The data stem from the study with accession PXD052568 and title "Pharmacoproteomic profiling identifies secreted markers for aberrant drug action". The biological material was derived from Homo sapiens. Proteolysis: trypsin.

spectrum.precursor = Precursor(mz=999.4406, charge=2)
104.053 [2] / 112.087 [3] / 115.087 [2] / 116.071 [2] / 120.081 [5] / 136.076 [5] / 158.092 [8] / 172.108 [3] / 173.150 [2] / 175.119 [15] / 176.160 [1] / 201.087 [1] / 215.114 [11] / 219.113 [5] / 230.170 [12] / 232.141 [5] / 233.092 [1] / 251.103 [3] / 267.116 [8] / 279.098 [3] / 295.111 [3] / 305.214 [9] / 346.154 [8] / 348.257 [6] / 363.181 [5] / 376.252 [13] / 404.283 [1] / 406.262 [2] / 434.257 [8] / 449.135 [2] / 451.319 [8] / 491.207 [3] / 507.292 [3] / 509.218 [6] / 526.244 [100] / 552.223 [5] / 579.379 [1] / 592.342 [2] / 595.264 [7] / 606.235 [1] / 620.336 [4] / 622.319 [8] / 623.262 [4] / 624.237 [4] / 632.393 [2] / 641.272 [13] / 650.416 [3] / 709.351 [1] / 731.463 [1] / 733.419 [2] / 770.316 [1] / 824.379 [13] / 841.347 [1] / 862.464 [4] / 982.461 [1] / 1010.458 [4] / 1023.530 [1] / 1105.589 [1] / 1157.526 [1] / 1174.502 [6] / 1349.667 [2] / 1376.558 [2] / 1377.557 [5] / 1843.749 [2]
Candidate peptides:
1. [TMTpro]-AMDSDWFAEN[Deamidated]YMGR - 99%
Chemical formula: C81[13C]7H125N19[15N]2O28S2
Monoisotopic mass: 1996.8620 Da
Intensity explained: 74%
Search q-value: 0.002
Neutral mass: 1996.867 Da
Matched peaks:
104.053 imm M
112.087 imm R-NH3
120.081 imm F
136.076 imm Y
158.092 y1-NH3
175.119 y1
201.087 internal AE
215.114 y2-NH3
219.113 internal FA
232.141 y2
251.103 internal N[Deamidated]Y-CO
267.116 internal YM-CO
279.098 internal N[Deamidated]Y
295.111 internal YM
305.214 intact tag
346.154 y3-NH3
348.257 a1
363.181 y3
376.252 b1
449.135 internal MDSD
507.292 b2
509.218 y4-NH3
526.244 y4
622.319 b3
641.272 y5
709.351 b4
770.316 y6
824.379 b5
841.347 y7
982.461 a6
1010.458 b6
1157.526 b7
1174.502 y9
1376.558 y11